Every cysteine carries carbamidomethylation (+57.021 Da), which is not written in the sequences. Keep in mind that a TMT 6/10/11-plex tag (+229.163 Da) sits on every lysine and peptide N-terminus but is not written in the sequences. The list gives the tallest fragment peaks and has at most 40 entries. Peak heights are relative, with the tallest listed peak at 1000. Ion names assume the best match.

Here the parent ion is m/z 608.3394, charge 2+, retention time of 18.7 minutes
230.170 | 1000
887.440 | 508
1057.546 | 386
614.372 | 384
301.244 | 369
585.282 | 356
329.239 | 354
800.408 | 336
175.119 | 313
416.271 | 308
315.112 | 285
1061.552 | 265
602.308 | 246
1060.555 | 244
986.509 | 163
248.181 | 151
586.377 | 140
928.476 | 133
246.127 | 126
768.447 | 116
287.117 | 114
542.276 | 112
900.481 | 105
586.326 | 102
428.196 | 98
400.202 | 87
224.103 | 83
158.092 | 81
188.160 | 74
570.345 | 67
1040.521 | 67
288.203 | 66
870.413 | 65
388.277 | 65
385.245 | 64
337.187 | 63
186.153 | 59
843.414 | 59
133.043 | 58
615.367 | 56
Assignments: 133.043 C(cam) immonium | 158.092 y_1-NH3 | 175.119 y_1 | 230.170 whole tag | 288.203 y_2 | 301.244 a_1 | 315.112 PGC internal | 329.239 b_1 | 388.277 a_2 | 416.271 b_2 | 428.196 PGCI internal | 585.282 y_5-NH3 | 586.377 a_4 | 602.308 y_5 | 614.372 b_4 | 768.447 b_6 | 800.408 y_7 | 870.413 y_8-NH3 | 887.440 y_8 | 900.481 a_7 | 928.476 b_7
Suggested sequence: VSPTPGCIR
Match confidence: 0.99
Other possibilities: none
Chemical formula: C49[13C]4H91N14[15N]O15S | Mass error: -0.2 ppm | Matched intensity: 70% | Bonds covered: 6 of 8 | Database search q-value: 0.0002 | From protein: Glypican 6 (Gpc6, A0ABK0M181) | Taxon: Rattus norvegicus | Residues whose order the peaks leave open: P3-T4, P5-G6

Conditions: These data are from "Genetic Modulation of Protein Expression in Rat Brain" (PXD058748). Sample source (organism): Rattus norvegicus. The protease here was trypsin. Instrument and fragmentation method: Orbitrap Fusion, HCD.